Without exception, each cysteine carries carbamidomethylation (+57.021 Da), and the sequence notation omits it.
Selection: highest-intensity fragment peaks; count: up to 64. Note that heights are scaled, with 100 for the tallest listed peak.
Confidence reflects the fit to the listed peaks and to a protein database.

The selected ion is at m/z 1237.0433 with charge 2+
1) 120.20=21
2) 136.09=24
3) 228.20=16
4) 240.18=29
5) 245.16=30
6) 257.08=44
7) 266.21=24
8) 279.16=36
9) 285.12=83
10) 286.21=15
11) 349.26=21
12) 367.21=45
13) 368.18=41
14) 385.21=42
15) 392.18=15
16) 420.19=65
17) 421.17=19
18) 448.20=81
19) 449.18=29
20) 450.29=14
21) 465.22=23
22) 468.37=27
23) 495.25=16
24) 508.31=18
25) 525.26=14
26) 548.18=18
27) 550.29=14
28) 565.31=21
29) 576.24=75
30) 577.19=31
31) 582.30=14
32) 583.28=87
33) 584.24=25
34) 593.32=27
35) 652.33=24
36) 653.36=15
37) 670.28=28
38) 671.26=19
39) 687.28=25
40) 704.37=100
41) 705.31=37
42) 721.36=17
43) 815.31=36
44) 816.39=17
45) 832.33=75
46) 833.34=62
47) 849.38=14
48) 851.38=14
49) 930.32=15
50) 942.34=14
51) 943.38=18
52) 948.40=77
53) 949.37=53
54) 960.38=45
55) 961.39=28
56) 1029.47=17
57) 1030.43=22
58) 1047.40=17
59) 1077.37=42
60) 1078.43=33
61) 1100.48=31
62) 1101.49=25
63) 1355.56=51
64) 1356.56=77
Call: (+26)-SGGGYQQQQSAPPATTDSYDEFL, probability 0.40
Neutral mass: 2472.072 Da
Labelled peaks: 279.16 [y2]; 1355.56 [y12]; 228.20 [b3]; 285.12 [b4]; 448.20 [b5]; 576.24 [b6]; 704.37 [b7]; 832.33 [b8]; 960.38 [b9]; 1047.40 [b10]; 687.28 [b7-NH3]; 815.31 [b8-NH3]; 942.34 [b9-H2O]; 943.38 [b9-NH3]; 1029.47 [b10-H2O]; 1030.43 [b10-NH3]; 1100.48 [b11-H2O]; 257.08 [a4]; 420.19 [a5]; 548.18 [a6]; 120.20 [immonium F]; 136.09 [immonium Y]; 449.18 [b5 M+1]; 577.19 [b6 M+1]; 705.31 [b7 M+1]; 816.39 [b8-NH3 M+1]; 961.39 [b9 M+1]

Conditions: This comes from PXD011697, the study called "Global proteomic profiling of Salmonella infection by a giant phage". Sample species: Salmonella phage SPN3US. Recorded for this sample: material: cells; medium: M9CA medium with glucose. Proteins were subjected to digestion with trypsin. The peptides were measured on Orbitrap Fusion Lumos. Expect fragment mass errors of up to 0.5 m/z.